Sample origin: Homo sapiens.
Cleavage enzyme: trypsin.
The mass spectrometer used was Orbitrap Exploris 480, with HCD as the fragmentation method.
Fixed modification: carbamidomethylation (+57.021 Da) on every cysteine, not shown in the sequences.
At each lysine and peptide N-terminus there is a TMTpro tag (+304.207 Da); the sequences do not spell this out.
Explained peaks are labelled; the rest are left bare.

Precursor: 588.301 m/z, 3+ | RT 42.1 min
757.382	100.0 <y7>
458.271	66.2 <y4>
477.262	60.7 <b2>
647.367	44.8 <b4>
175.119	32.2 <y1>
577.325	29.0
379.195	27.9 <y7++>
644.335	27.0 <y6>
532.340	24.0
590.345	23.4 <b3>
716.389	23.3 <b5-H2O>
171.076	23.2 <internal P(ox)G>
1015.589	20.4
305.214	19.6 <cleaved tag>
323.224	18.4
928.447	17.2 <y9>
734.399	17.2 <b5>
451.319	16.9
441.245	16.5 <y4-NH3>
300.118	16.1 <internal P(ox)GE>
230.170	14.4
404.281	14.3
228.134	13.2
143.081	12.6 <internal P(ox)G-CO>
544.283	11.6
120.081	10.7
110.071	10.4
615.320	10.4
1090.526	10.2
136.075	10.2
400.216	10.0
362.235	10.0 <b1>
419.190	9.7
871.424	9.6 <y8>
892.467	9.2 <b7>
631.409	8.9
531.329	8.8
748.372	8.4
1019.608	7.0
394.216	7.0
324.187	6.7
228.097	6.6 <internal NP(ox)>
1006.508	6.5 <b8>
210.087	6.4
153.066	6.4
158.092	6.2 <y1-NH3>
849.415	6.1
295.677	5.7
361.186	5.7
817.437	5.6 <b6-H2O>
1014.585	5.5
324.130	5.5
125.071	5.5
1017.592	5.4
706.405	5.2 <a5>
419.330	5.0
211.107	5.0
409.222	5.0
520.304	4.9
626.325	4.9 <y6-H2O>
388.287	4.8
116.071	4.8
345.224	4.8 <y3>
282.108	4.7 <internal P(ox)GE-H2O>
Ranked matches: {"GDLGSTGNP(ox)GEP(ox)GLR": "fairly confident"}
Modified residues: oxidation on P9 and oxidation on P12
Intensity explained: 62%
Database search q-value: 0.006
Taxon: Homo sapiens
Order not fixed by the main ion series: G10-E11, G13-L14